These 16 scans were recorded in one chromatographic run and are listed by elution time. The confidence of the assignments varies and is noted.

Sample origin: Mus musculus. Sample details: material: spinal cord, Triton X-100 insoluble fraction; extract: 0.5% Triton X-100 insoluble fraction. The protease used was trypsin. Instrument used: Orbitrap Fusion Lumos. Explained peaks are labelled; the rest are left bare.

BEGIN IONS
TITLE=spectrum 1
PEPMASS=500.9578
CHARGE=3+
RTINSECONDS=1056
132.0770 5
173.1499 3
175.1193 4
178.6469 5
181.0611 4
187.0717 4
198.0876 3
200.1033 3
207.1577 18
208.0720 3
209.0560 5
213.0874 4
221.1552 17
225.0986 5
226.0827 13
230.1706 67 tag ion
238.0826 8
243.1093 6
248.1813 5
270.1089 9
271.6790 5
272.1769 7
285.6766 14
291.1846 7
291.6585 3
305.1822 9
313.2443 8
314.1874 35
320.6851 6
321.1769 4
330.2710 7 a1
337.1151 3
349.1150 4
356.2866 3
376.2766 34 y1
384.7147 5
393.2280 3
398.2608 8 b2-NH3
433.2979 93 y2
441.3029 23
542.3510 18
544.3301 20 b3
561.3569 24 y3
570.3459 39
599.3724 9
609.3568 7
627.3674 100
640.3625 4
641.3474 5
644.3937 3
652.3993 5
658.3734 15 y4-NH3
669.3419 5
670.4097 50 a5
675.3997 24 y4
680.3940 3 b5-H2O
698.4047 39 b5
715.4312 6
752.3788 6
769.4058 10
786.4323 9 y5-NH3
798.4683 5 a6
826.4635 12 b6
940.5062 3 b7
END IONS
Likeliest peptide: [+229.1629]-KGEGPQNQGK[+229.1629], probability 0.55; alternatively K[+229.1629]GEGPQNQGK[+229.1629], probability 0.40
Protein's organism: Mus musculus; Measured neutral mass: 1499.852 Da

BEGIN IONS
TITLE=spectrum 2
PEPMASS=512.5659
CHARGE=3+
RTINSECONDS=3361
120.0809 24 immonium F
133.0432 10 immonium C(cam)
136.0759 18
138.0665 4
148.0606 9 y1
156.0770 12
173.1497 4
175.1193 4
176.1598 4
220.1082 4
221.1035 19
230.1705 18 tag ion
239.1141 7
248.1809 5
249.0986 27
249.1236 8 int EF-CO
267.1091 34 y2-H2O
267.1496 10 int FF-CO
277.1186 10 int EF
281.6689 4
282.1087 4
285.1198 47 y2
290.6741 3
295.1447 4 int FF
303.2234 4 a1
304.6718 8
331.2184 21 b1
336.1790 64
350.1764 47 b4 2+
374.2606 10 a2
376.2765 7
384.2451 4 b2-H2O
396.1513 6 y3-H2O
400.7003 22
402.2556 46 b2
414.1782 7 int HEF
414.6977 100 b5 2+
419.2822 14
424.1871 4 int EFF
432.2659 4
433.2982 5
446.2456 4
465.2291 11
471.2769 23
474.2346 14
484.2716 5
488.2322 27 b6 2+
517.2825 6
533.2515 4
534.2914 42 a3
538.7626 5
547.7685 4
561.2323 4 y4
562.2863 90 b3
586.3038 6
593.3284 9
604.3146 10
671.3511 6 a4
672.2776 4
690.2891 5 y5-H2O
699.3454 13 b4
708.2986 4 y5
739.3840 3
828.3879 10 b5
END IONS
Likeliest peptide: [+229.1629]-TAC[+57.0215]HEFFEHE, probability 0.99
Monoisotopic mass: 1534.6714 Da; Protein's organism: Mus musculus; Measured neutral mass: 1534.676 Da; Peptide ends: one end was not made by the enzyme; Stretches of unproven order: F7-E8

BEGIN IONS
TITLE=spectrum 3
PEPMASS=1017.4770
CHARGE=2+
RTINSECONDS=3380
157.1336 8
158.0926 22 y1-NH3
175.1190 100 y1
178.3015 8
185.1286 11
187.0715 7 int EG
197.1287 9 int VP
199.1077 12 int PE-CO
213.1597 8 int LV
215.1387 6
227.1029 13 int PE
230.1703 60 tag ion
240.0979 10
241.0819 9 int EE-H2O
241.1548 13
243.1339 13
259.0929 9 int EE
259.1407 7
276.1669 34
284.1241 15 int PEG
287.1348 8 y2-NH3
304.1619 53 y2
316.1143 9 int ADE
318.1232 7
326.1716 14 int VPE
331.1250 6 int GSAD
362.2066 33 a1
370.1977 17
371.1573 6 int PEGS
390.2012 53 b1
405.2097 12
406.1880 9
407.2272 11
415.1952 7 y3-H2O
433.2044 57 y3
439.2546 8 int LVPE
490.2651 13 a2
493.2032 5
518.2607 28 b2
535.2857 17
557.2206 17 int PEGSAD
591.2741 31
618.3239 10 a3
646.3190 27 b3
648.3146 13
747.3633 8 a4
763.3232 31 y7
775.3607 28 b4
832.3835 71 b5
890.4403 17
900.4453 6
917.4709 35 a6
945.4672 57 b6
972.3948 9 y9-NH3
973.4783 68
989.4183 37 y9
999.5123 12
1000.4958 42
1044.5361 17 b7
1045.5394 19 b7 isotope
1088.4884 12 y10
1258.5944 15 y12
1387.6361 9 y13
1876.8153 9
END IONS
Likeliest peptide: [+229.1629]-C[+57.0215]QQEGLVPEGSADEER isolated at M+1, probability 0.99
Monoisotopic mass: 2031.9370 Da; Protein's organism: Mus musculus; Measured neutral mass: 2032.939 Da (M+1 peak); Stretches of unproven order: P8-E9, G10-D13

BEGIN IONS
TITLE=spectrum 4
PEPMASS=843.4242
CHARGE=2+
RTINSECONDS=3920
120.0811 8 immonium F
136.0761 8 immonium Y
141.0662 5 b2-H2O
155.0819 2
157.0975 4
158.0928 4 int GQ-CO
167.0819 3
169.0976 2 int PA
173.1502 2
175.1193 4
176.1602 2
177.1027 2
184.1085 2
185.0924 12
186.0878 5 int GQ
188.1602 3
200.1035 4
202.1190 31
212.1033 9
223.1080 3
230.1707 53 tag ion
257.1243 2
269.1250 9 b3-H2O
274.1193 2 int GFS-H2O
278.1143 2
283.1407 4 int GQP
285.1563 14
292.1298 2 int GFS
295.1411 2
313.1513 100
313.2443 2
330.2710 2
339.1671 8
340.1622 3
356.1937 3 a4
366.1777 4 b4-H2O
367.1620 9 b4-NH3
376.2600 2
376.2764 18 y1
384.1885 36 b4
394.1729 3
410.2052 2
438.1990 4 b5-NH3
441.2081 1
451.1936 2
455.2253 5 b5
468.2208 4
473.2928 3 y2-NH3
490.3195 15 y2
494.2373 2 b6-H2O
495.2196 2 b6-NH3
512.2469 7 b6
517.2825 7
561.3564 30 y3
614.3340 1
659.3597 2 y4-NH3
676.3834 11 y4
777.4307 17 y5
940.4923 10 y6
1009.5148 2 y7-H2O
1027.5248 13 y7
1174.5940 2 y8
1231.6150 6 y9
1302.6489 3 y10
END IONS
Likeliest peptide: TGQPAGFSYTDANK[+229.1629], probability 0.45; alternatively TGQAPGFSYTDANK[+229.1629], probability 0.30; alternatively none of these, probability 0.25
Measured neutral mass: 1684.834 Da

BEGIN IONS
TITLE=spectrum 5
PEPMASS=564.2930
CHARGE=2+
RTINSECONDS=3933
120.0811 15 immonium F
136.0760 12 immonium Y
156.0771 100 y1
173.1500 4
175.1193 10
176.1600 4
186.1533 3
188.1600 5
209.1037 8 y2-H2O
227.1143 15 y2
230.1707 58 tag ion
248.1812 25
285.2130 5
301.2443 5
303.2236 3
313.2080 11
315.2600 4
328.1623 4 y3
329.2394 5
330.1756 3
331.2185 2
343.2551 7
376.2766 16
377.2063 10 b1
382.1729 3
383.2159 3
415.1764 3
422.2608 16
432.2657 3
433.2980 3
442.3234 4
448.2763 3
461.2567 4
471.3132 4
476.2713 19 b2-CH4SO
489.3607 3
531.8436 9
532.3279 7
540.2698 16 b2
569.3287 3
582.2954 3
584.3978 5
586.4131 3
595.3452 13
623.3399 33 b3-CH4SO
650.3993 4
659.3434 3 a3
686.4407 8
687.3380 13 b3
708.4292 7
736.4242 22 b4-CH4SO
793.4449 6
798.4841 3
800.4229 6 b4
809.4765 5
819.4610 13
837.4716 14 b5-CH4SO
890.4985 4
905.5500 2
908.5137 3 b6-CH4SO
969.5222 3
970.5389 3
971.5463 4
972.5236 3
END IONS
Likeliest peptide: [+229.1629]-M[+15.9949]YFLTAH, probability 0.99
Monoisotopic mass: 1126.5684 Da; Protein's organism: Achromobacter lyticus; Measured neutral mass: 1126.571 Da; Peptide ends: one end was not made by the enzyme; Stretches of unproven order: none

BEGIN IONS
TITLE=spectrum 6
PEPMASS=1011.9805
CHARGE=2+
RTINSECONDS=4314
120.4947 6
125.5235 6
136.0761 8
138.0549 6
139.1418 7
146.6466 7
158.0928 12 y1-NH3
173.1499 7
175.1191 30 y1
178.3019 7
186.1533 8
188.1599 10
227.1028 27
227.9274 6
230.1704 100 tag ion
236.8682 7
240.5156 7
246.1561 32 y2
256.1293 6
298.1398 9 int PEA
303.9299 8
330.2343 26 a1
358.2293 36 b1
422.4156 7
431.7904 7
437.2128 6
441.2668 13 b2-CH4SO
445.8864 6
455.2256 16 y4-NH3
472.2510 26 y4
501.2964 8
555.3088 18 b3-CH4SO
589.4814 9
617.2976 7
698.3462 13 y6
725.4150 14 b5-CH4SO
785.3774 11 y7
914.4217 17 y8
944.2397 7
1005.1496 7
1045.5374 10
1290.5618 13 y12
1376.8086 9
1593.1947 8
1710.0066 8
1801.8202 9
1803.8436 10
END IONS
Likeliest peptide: [+229.1629]-QM[+15.9949]NLGFGDESPEPEAR isolated at M+1, probability 0.99
Monoisotopic mass: 2020.9363 Da; Protein's organism: Mus musculus; Measured neutral mass: 2021.946 Da (M+1 peak); Stretches of unproven order: M2-L4, G5-D8, P11-E12, P13-E14

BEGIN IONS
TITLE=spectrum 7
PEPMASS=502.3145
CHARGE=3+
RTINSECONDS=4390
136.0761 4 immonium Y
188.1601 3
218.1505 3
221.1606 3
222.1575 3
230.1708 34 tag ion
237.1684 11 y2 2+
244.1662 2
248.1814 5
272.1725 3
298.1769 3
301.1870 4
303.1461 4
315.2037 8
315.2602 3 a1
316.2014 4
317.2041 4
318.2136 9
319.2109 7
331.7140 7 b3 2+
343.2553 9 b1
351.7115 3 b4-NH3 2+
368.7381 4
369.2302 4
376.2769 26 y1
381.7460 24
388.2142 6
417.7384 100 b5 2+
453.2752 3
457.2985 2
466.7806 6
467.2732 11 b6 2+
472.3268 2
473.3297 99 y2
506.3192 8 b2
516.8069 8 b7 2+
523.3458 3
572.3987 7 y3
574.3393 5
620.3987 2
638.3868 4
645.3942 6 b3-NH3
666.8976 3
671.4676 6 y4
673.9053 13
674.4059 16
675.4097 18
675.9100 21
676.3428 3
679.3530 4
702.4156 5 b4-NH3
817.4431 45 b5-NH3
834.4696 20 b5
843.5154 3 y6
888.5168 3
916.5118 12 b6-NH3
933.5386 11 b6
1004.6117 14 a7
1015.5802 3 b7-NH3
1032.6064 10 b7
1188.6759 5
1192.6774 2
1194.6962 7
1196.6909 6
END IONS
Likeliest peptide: [+229.1629]-LYRGDVVPK[+229.1629], probability 0.99
Monoisotopic mass: 1503.9179 Da; Measured neutral mass: 1503.922 Da; Peptide ends: one end was not made by the enzyme; Stretches of unproven order: G4-D5

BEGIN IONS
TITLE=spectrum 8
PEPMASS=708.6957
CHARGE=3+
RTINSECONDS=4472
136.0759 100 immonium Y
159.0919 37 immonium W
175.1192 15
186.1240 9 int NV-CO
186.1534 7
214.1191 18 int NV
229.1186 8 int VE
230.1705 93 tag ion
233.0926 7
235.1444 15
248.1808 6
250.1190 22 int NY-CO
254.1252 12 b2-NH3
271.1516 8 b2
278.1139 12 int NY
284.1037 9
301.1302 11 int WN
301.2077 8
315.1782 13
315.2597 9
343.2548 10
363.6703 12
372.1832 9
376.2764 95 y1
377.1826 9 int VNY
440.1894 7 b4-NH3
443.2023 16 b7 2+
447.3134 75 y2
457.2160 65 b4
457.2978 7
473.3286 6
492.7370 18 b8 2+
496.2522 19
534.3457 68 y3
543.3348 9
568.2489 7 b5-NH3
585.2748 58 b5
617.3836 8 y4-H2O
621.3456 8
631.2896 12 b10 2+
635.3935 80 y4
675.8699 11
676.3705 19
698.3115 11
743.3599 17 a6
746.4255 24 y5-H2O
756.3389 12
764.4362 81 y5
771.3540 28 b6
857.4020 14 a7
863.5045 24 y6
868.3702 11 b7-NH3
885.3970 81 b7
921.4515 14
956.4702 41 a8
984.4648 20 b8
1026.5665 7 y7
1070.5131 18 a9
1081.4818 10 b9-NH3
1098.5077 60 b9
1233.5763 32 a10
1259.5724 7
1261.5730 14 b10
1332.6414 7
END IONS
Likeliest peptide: NRADQWNVNYVETSAK[+229.1629], probability 0.99
Monoisotopic mass: 2123.0599 Da; Protein's organism: Mus musculus; Measured neutral mass: 2123.065 Da; Stretches of unproven order: N1-R2, A3-D4

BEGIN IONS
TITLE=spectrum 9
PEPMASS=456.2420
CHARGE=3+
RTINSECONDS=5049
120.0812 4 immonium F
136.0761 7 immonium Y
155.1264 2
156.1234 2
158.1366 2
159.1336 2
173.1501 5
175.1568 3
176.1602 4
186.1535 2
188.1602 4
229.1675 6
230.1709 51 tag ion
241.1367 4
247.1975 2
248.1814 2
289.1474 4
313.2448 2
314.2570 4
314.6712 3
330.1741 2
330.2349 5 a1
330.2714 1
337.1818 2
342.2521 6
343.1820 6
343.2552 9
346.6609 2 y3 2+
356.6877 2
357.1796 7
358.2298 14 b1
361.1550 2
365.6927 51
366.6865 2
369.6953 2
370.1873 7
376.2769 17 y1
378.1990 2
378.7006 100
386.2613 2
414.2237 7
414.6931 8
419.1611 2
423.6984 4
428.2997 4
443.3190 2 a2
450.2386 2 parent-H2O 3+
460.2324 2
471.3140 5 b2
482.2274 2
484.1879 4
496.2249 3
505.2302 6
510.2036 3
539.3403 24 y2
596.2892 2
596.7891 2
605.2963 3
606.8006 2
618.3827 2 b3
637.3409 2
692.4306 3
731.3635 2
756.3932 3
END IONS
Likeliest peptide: [+229.1629]-QIFGDYK[+229.1629] with a calcium ion in place of two protons (+37.947 Da) (unlocalised), probability 0.90
Protein's organism: Mus musculus; Measured neutral mass: 1365.704 Da

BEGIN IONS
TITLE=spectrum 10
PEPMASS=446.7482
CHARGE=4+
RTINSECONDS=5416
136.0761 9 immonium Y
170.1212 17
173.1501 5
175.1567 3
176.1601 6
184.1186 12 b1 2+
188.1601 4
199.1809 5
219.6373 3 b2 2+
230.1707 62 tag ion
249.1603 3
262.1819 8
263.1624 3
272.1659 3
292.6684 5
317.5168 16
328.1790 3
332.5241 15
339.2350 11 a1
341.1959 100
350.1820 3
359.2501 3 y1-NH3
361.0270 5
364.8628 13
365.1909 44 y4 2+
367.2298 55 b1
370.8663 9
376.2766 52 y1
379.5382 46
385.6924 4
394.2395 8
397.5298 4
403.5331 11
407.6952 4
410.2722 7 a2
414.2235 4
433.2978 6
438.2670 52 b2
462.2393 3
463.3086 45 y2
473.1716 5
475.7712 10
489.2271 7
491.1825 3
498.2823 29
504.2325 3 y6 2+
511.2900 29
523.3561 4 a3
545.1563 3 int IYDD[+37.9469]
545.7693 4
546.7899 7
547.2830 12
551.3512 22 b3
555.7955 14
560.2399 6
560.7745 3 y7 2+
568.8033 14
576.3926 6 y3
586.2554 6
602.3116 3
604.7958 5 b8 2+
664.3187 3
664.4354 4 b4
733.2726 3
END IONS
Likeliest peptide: [+229.1629]-HALIIYDDLSK[+229.1629] with a calcium ion in place of two protons (+37.947 Da); the site is not settled, probability 0.90
Measured neutral mass: 1782.964 Da

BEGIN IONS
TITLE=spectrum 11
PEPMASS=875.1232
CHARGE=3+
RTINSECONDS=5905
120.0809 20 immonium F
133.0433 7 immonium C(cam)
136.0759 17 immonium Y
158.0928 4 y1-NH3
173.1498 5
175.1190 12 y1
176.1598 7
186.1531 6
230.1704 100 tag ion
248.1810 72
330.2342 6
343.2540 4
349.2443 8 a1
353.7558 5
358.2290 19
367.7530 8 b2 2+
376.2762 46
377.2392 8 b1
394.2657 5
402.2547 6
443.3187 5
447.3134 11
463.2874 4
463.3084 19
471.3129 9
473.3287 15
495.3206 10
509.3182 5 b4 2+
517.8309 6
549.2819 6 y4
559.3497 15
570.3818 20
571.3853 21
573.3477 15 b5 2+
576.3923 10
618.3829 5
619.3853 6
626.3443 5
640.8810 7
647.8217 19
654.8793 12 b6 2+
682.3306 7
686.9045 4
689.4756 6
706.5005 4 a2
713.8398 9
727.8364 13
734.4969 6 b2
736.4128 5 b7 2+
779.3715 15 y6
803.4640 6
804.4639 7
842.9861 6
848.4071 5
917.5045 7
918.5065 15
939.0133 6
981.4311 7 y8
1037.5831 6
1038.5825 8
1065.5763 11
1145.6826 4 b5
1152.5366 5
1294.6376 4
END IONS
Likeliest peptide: [+229.1629]-FK[+229.1629]PWQYYAVSDTEC[+57.0215]LTR isolated at M+1, probability 0.99
Monoisotopic mass: 2621.3354 Da; Protein's organism: Mus musculus; Measured neutral mass: 2622.348 Da (M+1 peak); Stretches of unproven order: P3-W4, A8-V9, S10-D11, T12-E13, C14-T16

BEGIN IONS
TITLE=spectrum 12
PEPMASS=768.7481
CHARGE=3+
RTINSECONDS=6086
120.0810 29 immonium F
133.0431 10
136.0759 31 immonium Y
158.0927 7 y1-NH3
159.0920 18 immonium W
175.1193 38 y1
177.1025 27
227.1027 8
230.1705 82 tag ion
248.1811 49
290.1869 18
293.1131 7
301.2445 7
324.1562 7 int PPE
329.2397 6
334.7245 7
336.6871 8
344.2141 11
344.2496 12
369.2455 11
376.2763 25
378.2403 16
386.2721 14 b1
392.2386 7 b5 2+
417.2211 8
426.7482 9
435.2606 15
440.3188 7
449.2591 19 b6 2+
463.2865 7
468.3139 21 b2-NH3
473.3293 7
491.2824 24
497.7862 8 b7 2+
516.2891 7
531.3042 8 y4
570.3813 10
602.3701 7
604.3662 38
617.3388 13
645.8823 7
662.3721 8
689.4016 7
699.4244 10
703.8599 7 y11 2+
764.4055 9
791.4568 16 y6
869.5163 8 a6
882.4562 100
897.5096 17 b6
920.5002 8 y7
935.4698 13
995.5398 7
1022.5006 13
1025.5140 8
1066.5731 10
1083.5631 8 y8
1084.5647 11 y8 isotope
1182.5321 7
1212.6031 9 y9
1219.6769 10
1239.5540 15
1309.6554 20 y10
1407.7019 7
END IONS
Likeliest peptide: [+229.1629]-RVPNSNPPEYEFLWGLR isolated at M+1, probability 0.99
Monoisotopic mass: 2302.2061 Da; Protein's organism: Mus musculus; Measured neutral mass: 2303.222 Da (M+1 peak); Stretches of unproven order: V2-S5, F12-L13, W14-L16

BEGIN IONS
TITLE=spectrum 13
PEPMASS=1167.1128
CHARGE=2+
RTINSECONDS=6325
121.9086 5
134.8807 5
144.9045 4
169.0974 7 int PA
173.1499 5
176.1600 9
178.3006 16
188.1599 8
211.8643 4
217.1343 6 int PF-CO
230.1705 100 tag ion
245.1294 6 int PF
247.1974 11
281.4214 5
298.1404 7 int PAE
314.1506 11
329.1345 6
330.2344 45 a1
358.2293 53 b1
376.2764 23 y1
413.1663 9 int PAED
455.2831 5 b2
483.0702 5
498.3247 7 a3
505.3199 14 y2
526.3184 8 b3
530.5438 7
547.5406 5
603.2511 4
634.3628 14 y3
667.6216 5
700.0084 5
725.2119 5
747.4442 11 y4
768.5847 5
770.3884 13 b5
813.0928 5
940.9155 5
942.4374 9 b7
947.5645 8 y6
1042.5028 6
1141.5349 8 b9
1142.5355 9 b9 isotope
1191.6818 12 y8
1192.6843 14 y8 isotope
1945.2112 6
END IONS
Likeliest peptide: [+229.1629]-QPAEDGDQAPFSLLEEK[+229.1629] isolated at M+1, probability 0.99
Monoisotopic mass: 2331.2000 Da; Protein's organism: Mus musculus; Measured neutral mass: 2332.211 Da (M+1 peak); Stretches of unproven order: E4-D5, G6-D7, Q8-A9, P10-F11, S12-L13

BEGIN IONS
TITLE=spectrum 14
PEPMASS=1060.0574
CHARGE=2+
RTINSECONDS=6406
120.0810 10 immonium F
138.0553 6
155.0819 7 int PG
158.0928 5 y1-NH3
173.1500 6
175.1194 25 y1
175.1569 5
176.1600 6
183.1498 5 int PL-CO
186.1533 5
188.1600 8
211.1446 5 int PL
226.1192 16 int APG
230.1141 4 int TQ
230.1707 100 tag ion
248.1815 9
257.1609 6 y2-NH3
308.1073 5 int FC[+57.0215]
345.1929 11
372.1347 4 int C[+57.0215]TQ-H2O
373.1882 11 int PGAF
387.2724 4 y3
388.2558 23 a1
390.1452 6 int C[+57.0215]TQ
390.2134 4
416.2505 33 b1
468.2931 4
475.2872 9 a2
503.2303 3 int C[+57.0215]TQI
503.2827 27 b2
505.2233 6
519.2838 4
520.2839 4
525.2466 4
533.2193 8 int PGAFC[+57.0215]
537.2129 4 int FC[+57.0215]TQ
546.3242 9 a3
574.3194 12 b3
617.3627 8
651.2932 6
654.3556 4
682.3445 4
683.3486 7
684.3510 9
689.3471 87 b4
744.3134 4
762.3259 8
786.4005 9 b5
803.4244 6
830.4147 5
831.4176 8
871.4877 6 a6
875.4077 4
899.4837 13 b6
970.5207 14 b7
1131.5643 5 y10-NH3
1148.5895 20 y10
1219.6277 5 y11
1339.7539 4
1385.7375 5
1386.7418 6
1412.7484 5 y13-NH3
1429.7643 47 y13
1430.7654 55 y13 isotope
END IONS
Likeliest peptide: [+229.1629]-WSADPLAPGAFC[+57.0215]TQIVR isolated at M+1, probability 0.99
Monoisotopic mass: 2117.0931 Da; Protein's organism: Mus musculus; Measured neutral mass: 2118.100 Da (M+1 peak); Stretches of unproven order: P8-Q14, I15-V16

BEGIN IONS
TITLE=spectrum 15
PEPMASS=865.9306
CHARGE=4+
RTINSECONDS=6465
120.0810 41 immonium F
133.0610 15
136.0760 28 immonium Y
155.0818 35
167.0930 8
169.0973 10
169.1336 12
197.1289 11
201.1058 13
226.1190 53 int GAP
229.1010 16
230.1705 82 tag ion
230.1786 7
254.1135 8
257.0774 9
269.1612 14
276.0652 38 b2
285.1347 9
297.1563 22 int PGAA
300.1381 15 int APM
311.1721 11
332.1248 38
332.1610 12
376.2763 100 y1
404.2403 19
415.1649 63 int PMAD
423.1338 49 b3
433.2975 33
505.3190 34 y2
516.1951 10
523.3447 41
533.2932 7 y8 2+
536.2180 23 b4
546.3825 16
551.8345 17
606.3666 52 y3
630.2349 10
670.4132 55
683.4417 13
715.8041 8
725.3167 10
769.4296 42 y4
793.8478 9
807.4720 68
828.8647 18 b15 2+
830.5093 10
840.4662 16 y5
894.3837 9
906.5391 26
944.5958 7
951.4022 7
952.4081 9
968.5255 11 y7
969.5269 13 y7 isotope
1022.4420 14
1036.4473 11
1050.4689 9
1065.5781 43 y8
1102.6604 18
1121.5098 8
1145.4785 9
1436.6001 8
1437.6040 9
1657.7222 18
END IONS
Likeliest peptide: DC[+57.0215]FIVYQGHHGDVGAPMADVILPGAAYTEK[+229.1629], probability 0.90
Monoisotopic mass: 3459.6794 Da; Protein's organism: Mus musculus; Measured neutral mass: 3459.693 Da; Stretches of unproven order: D1-C2, V5-A15, P16-L22, G24-A25

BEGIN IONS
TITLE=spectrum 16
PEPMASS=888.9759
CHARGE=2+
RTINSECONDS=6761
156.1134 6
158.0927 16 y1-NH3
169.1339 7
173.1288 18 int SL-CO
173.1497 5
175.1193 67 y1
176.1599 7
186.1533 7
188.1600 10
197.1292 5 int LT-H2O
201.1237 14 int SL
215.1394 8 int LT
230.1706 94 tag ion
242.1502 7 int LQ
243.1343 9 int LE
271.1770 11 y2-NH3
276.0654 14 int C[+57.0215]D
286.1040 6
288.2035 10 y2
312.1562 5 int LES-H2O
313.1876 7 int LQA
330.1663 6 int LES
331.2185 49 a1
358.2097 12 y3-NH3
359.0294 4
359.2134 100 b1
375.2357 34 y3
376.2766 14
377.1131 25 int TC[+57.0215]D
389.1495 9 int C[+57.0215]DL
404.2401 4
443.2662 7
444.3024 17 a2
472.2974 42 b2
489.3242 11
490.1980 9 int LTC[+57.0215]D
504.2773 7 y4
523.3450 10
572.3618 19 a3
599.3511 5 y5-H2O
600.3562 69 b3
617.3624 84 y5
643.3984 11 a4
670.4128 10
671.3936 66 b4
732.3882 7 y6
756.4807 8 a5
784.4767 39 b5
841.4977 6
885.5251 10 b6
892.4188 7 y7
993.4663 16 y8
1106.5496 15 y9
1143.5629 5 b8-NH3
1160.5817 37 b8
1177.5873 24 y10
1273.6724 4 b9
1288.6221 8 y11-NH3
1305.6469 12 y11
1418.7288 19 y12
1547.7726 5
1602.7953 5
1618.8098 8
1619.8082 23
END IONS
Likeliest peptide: [+229.1629]-Q[+0.9840]LQALTC[+57.0215]DLESLR, probability 0.99
Monoisotopic mass: 1775.9290 Da; Protein's organism: Mus musculus; Measured neutral mass: 1775.937 Da; Stretches of unproven order: none